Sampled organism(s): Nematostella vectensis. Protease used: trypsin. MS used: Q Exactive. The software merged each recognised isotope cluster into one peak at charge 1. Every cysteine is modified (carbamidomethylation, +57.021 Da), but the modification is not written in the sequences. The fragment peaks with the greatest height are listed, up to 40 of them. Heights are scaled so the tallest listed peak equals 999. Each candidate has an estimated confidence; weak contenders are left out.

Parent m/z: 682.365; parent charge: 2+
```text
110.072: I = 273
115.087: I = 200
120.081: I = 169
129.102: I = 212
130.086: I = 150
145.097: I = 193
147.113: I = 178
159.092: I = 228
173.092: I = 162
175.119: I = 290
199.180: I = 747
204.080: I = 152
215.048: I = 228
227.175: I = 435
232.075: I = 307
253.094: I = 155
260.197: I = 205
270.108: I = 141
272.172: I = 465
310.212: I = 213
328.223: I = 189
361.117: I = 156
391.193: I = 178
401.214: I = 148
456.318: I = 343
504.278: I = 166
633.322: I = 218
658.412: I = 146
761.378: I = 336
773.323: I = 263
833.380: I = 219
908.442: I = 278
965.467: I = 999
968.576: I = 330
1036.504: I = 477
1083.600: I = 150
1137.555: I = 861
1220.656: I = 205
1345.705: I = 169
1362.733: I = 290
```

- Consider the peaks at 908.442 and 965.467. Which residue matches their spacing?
  The spacing comes out at 57.025. That corresponds to glycine (G), residue mass 57.021.

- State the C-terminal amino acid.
  Residue: arginine (R).

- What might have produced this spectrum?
  LLTAGFQELSER (confident, 99%)

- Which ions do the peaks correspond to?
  {"immonium F": 120.081, "int(TA-CO)": 145.097, "int(TA)": 173.092, "y1": 175.119, "a2": 199.180, "b2": 227.175, "b3-H2O": 310.212, "b3": 328.223, "y3": 391.193, "y4": 504.278, "y5": 633.322, "y6": 761.378, "y7": 908.442, "y8": 965.467, "y9": 1036.504, "y10": 1137.555}

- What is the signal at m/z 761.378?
  Peak m/z 761.378 -> y6: the last 6 residues (QELSER), charge 1+.

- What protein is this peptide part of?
  Aspartyl aminopeptidase (NEMVEDRAFT_v1g238321, A7RHL4), residues 36 to 47.

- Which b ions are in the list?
  b2 and b3.

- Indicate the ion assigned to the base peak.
  The peak at m/z 965.467 is the ion y8, which here means the last 8 residues (GFQELSER), charge 1+.